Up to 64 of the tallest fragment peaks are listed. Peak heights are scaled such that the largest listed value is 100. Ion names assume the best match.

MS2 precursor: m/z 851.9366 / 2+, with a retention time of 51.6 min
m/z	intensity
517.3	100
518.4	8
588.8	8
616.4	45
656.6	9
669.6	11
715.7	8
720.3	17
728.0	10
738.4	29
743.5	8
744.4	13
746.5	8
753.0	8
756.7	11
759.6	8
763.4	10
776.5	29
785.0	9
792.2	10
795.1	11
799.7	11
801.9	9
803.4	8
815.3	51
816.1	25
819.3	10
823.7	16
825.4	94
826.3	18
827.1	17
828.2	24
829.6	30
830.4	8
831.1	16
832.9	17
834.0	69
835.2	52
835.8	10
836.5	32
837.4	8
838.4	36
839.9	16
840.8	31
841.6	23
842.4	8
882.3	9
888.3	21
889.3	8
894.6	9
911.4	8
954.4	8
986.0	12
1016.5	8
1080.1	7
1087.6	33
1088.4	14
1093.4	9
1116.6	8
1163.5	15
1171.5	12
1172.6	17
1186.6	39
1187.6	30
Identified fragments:
y(5)	517.3
y(6) +V	616.4
y(7) +Q	744.4
y(8) +A	815.3
y(11) +DQI	1171.5
y(15)(2+)	823.7
b(8)	888.3
b(10) +AQ	1087.6
b(11) +V	1186.6
y(5)+i	518.4
y(8)+i	816.1
b(8)+i	889.3
b(10)+i	1088.4
b(11)+i	1187.6
Sequence: GM[+15.9949]EVVDQIAQVPTGSR [90%]
Mods: oxidation on M2
Calculated mass: 1701.8356 Da
Error: +13.5 ppm
Explained intensity: 33%
Cleavages seen: 6 of 15
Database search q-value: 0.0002
Neutral mass: 1701.859 Da

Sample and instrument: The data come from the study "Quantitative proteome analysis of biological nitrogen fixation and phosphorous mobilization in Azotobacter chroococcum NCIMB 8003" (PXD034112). Conditions of this sample: organism: Azotobacter chroococcum; strain: NCIMB 8003; material: cells. Digestion was done with trypsin. Fragment spectra were generated by CID and measured on Orbitrap Fusion. Low-resolution MS/MS; allow 0.5 m/z on fragment masses.